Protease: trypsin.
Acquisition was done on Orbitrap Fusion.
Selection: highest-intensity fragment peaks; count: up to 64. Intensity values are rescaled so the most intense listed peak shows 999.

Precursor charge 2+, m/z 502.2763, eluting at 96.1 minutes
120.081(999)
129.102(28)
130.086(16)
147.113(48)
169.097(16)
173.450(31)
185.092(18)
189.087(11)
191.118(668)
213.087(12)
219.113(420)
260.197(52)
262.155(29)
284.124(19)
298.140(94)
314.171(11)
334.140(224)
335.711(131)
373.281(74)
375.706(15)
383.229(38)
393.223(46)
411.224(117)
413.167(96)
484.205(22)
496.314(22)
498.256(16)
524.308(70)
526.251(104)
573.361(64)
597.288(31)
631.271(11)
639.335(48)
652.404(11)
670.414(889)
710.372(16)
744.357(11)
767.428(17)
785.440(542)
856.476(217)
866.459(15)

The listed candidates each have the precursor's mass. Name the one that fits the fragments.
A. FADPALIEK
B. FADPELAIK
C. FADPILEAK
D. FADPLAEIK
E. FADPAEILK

(E)
Series b and y, matched ions: 9 for A, 11 for B, 9 for C, 11 for D and 13 for E.

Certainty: 99%
Peak identities:
  147.113 y1
  260.197 y2
  373.281 y3
  573.361 y5
  670.414 y6
  335.711 y6++
  785.440 y7
  393.223 y7++
  856.476 y8
  219.113 b2
  334.140 b3
  631.271 b6
  744.357 b7
  129.102 y1-H2O
  130.086 y1-NH3
  652.404 y6-H2O
  767.428 y7-H2O
  191.118 a2
  169.097 internal PA
  185.092 internal DP-CO
  213.087 internal DP
  284.124 internal ADP
  298.140 internal PAE
  314.171 internal AEI
  411.224 internal PAEI
  413.167 internal DPAE
  524.308 internal PAEIL
  120.081 immonium F